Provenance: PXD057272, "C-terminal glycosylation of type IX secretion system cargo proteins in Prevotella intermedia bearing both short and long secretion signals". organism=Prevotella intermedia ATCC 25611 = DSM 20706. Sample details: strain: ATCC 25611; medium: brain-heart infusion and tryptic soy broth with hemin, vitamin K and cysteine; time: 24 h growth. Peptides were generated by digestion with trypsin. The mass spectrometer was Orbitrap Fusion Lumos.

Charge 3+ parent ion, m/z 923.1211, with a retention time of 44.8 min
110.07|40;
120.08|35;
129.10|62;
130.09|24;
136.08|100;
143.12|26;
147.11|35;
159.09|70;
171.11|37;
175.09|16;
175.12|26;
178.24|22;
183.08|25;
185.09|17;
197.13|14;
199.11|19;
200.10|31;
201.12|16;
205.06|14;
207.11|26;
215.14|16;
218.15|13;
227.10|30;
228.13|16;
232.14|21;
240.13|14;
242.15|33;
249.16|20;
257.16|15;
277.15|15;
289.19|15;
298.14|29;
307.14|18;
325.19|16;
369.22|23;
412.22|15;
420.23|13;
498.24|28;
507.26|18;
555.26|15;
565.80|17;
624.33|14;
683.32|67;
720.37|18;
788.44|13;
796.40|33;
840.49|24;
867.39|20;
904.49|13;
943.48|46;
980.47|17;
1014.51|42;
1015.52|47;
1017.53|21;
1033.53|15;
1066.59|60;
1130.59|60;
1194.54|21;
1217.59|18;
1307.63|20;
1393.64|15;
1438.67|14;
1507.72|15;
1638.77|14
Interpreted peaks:
y1	147.11
y2	218.15
y3	289.19
y5	507.26
y7	720.37
y9	904.49
y10	1033.53
y11	1130.59
y11++	565.80
b2	200.10
b14	1393.64
y1-H2O	129.10
y1-NH3	130.09
y2-NH3	201.12
y9-CH4SO	840.49
y10-H2O	1015.52
y11-CH4SO	1066.59
b2-NH3	183.08
int(PEA)	298.14
int(PEALNV)	624.33
imm H	110.07
ID: AQGGNVGLSLHEDDLMPEALNVM(ox)AAAK
Estimated probability: 0.90
Chemical formula: C116H191N33O41S2; Calculated monoisotopic mass: 2766.3317 Da; Share of listed intensity explained: 35%; Bonds covered: 10 of 26; Source protein: Phosphoglycerate kinase (pgk, A0A2D3L615); Residues: 248-274; Neutral mass: 2766.341 Da; Order not fixed by the main ion series: A1-Q2, G3-D14, L15-M16, A19-L20, N21-V22, M23-A24